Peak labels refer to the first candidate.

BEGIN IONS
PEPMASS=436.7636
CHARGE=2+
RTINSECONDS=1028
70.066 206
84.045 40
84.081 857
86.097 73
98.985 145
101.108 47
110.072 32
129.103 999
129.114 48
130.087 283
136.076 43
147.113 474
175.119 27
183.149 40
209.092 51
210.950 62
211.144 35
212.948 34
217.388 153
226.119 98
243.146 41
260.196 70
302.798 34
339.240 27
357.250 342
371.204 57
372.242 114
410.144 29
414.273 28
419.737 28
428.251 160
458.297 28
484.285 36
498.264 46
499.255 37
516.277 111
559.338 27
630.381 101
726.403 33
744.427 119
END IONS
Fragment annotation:
m/z 147.113: y1
m/z 260.196: y2
m/z 357.250: y3
m/z 458.297: y4
m/z 559.338: y5
m/z 630.381: y6
m/z 744.427: y7
m/z 243.146: b2
m/z 516.277: b5
m/z 726.403: b7
m/z 129.103: y1-H2O
m/z 130.087: y1-NH3
m/z 339.240: y3-H2O
m/z 226.119: b2-NH3
m/z 498.264: b5-H2O
m/z 499.255: b5-NH3
m/z 101.108: a1
m/z 428.251: precursor-NH3(2+)
m/z 183.149: internal PL-CO
m/z 211.144: internal PL
m/z 70.066: Imm-P
m/z 84.081: Imm-K-NH3
m/z 86.097: Imm-L/I
Proposed peptide: KNATTPLK (confidence 99%)
Formula: C38H69N11O12 | Calculated mass: 871.5127 Da | Mass error: -0.1 ppm | Intensity explained: 82% | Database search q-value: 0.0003

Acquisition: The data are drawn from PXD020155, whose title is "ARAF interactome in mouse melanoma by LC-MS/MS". Material from Mus musculus was analysed. Protein cleavage by trypsin. Run on Q Exactive HF-X, fragmented with HCD.